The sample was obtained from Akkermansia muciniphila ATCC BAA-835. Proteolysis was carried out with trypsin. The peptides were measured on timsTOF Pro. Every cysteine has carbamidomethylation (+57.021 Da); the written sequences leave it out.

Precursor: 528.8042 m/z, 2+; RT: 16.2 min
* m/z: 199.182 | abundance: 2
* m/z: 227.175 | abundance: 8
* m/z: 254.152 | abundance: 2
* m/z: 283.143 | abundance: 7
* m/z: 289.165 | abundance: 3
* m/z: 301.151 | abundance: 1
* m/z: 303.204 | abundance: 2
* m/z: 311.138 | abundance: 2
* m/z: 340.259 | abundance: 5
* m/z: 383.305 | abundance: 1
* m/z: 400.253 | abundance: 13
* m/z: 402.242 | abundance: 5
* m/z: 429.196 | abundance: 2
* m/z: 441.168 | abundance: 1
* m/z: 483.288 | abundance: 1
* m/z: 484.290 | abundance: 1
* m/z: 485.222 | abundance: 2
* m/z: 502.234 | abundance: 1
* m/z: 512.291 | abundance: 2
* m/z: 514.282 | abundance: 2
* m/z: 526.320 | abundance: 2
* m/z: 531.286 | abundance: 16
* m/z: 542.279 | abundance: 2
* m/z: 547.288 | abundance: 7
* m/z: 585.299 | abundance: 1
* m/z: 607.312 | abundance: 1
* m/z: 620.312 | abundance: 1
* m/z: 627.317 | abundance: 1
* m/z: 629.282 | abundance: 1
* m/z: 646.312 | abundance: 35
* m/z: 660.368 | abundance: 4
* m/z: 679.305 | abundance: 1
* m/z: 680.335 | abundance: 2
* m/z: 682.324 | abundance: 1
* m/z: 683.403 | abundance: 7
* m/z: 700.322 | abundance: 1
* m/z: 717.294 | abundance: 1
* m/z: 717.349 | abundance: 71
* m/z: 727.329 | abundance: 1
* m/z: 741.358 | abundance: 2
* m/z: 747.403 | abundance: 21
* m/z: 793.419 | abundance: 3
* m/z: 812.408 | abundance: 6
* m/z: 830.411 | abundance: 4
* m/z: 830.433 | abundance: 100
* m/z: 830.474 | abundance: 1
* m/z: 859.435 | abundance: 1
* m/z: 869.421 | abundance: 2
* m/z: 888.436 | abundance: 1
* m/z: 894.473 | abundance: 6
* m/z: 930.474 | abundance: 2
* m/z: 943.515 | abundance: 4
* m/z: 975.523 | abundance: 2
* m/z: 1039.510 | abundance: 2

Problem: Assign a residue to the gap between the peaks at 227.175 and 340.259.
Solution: The residue matching the gap of 113.084 is leucine or isoleucine (L/I), residue mass 113.084.

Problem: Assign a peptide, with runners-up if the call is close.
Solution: LILADEINR (very strong, 99%)

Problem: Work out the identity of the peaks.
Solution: [(830.433, "y7"), (717.349, "y6"), (646.312, "y5"), (531.286, "y4"), (227.175, "b2"), (340.259, "b3"), (402.242, "y3"), (943.515, "y8"), (289.165, "y2"), (429.196, "internal LADE"), (526.320, "b5"), (199.182, "a2"), (700.322, "y6-NH3"), (629.282, "y5-NH3")]

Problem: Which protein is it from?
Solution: ATPase associated with various cellular activities AAA_3 (Amuc_1781, B2UMP3), residues 111 to 119.